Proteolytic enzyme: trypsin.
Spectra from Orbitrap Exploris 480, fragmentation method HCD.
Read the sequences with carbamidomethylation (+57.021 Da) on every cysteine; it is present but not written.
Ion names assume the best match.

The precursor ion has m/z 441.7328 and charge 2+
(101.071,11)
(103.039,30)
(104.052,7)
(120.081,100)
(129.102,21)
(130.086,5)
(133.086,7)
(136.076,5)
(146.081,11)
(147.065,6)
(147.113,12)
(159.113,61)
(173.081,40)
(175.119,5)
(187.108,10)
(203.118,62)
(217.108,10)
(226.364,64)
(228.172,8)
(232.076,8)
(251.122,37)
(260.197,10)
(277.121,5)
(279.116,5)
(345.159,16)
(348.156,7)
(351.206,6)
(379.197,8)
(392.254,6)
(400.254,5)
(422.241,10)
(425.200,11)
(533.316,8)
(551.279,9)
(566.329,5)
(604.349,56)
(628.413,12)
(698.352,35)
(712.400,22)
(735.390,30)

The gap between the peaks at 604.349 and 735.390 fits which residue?
The gap is 131.041, which matches methionine (M), residue mass 131.040.

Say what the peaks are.
147.113 = y1, 260.197 = y2, 533.316 = y4, 604.349 = y5, 735.390 = y6, 279.116 = b2, 129.102 = y1-H2O, 130.086 = y1-NH3, 251.122 = a2, 345.159 = internal-ACL, 104.052 = immonium M, 120.081 = immonium F

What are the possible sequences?
  FMACLLK 99%

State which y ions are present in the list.
y1, y2, y4, y5 and y6.